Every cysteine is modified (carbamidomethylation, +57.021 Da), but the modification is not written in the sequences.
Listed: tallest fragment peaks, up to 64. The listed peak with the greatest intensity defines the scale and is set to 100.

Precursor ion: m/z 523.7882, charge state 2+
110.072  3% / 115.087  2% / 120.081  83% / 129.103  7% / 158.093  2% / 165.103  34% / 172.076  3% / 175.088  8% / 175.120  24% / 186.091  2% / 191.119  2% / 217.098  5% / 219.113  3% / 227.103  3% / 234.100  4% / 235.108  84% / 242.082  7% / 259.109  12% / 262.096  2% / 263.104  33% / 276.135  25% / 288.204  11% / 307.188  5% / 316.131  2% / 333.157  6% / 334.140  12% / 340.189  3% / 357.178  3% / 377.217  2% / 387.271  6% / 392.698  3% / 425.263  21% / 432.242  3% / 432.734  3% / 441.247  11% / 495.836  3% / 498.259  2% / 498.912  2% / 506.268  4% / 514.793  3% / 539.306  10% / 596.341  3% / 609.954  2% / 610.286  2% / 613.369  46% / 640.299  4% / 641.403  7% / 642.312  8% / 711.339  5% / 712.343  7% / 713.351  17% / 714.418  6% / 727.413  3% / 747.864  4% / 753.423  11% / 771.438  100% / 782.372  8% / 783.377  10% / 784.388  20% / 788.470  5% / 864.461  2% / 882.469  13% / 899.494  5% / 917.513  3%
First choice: FQGTPELVR
Posterior probability: 99%
Not ruled out: n/a
Modifications: none
Chemical formula: C47H75N13O14
Monoisotopic mass: 1045.5556 Da
Precursor error: +5.9 ppm
Share of listed intensity explained: 49%
Protein: Pancreatic triacylglycerol lipase (PNLIP, P16233)
Protein positions: 199-207
Organism: Homo sapiens
Measured neutral mass: 1045.562 Da
Residues whose order the peaks leave open: P5-E6, L7-V8
Annotated peaks: 175.120 y1, 387.271 y3, 613.369 y5, 307.188 y5^2+, 714.418 y6, 771.438 y7, 899.494 y8, 276.135 b2, 333.157 b3, 158.093 y1-17, 596.341 y5-17, 753.423 y7-18, 377.217 y7-18^2+, 882.469 y8-17, 441.247 y8-18^2+, 259.109 b2-17, 316.131 b3-17, 227.103 int(PE), 340.189 int(PEL), 120.081 immonium F

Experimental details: Sample from Homo sapiens. Which fragmentation method? HCD.